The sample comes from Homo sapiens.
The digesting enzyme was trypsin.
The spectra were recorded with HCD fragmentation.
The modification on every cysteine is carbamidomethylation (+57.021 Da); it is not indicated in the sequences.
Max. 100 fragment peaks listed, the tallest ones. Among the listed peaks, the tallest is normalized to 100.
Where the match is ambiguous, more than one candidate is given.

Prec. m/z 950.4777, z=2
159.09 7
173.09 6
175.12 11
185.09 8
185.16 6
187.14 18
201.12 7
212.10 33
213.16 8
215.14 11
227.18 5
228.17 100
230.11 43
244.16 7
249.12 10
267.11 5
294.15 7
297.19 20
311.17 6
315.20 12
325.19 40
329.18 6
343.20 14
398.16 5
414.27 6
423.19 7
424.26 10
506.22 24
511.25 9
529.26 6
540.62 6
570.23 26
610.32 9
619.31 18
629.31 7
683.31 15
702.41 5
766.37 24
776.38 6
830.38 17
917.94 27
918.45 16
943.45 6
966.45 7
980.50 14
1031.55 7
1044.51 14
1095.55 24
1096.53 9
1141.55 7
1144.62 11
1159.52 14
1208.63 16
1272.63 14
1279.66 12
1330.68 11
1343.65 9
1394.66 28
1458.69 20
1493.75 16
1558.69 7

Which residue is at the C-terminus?
Residue: lysine (K).

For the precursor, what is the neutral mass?
Neutral mass: 1898.941 Da; formula: (m/z − 1.00728) × 2.

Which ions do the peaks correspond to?
294.15  y2 +M[+15.9949]K
423.19  y3 +E
570.23  y4 +M[+15.9949]
683.31  y5 +I
830.38  y6 +F
943.45  y7 +L
1044.51  y8 +T
1159.52  y9 +D
1272.63  y10 +L
1343.65  y11 +A
1458.69  y12 +D
230.11  b3 +GAT
343.20  b4 +I
506.22  y4-CH4SO
619.31  y5-CH4SO
766.37  y6-CH4SO
1141.55  y9-H2O
1208.63  y10-CH4SO
1279.66  y11-CH4SO
1493.75  y13-CH4SO
212.10  b3-H2O
325.19  b4-H2O
424.26  b5-H2O
610.32  b7-H2O
315.20  a4

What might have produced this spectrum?
#1 GATIVDALDTLFIM[+15.9949]EM[+15.9949]K, confident